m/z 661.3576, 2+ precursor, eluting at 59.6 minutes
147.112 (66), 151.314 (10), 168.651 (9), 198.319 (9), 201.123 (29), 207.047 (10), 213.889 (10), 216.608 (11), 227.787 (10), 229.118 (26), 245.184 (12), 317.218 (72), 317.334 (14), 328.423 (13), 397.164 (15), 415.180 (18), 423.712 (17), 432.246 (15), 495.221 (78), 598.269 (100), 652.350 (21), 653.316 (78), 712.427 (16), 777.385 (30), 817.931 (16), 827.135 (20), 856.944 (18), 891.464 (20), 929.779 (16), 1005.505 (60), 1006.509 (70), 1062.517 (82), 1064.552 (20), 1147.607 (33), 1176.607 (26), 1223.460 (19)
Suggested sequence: RTPTGTYIDGIK - 0.99
Mods: none | Matched intensity: 43% | Protein match: Uncharacterized protein (B9G79_07050, A0A1Z3N7B5) | Taxon: Bdellovibrio bacteriovorus | Measured neutral mass: 1320.701 Da | Stretches of unproven order: R1-T2, P3-Y7
Assignments:
147.112	y1 +K
317.218	y3 +GI
432.246	y4 +D
1064.552	y10
777.385	b7
1005.505	b9 +ID
1062.517	b10 +G
1147.607	y11-H2O
652.350	parent-H2O(2+)
1006.509	b9+i

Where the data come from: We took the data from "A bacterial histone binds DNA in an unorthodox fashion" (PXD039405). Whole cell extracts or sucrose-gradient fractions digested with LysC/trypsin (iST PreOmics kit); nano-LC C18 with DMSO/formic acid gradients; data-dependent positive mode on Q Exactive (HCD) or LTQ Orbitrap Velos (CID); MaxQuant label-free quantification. Sample details: organism: Bdellovibrio bacteriovorus; material: cells; extract: whole cell extract; method: Q Exactive, HCD, 120 min gradient. Protein cleavage by trypsin. For these spectra the fragmentation method was HCD.